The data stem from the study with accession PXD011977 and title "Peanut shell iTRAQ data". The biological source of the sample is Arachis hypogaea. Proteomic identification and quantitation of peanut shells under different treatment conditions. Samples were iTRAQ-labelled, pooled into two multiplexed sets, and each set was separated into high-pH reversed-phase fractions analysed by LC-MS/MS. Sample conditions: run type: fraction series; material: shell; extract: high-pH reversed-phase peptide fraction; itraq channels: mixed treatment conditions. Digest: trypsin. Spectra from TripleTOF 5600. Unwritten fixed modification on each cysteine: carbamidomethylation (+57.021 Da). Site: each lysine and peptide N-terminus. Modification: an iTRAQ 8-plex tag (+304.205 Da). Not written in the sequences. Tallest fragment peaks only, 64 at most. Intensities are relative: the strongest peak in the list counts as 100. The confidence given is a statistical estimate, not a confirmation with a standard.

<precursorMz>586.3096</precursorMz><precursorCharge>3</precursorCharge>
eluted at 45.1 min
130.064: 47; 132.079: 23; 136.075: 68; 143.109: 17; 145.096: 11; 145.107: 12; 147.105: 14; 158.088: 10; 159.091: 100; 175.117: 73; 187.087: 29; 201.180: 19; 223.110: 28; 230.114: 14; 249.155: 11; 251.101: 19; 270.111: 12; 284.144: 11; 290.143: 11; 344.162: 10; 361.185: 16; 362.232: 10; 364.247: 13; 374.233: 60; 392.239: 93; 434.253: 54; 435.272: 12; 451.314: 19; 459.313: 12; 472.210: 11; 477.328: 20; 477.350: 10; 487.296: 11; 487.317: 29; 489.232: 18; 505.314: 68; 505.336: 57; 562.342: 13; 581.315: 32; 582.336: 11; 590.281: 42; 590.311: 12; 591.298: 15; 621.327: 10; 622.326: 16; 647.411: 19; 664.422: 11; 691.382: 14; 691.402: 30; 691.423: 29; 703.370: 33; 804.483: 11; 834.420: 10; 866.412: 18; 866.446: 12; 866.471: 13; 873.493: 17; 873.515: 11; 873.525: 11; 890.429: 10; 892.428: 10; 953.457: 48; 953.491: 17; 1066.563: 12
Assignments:
imm(W): 159.09
b1: 392.24
y1: 175.12
imm(Y): 136.08
b2: 505.34
y8: 953.46
y5: 590.28
y6: 703.37
b3: 691.40
b2-18: 487.32
a2: 477.33
internal SY: 251.10
y4: 489.23
y3: 361.19
a1: 364.25
y7: 866.45
y9: 1066.56
y2: 290.14
y4-17: 472.21
b4: 804.48
b5-18: 873.52
y3-17: 344.16
Likeliest peptide: SIWISYLTQADR, firm, 99%
PTMs: only the fixed ones; Theoretical neutral mass: 1755.9462 Da; Explained intensity: 48%; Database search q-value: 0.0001; Species: Arachis hypogaea